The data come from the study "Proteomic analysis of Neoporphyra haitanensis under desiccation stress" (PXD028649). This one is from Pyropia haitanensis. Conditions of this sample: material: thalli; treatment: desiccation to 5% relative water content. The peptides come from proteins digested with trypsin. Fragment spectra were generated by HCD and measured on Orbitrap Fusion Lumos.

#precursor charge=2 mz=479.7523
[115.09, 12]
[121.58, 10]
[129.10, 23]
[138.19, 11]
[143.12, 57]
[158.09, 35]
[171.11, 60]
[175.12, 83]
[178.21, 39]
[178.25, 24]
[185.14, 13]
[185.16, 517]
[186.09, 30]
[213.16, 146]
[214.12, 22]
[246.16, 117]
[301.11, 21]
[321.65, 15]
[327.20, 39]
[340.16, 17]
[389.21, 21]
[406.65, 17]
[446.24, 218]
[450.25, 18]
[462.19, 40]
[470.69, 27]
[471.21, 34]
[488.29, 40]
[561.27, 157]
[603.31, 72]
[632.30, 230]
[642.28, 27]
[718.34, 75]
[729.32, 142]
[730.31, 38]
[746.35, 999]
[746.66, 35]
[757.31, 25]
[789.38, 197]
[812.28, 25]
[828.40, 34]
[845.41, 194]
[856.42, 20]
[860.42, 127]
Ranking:
#1 IVNADAEAR: 0.99
Modified residues: none | Chemical formula: C39H67N13O15 | Precursor error: +2.2 ppm | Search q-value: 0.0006 | Specificity: one end was not made by the enzyme | Order not shown by the fragments: A6-E7
Peak annotations: 175.12 y1; 246.16 y2; 446.24 y4; 561.27 y5; 632.30 y6; 746.35 y7; 845.41 y8; 213.16 b2; 327.20 b3; 158.09 y1-NH3; 729.32 y7-NH3; 185.16 a2; 186.09 int NA; 214.12 int VN; 301.11 int NAD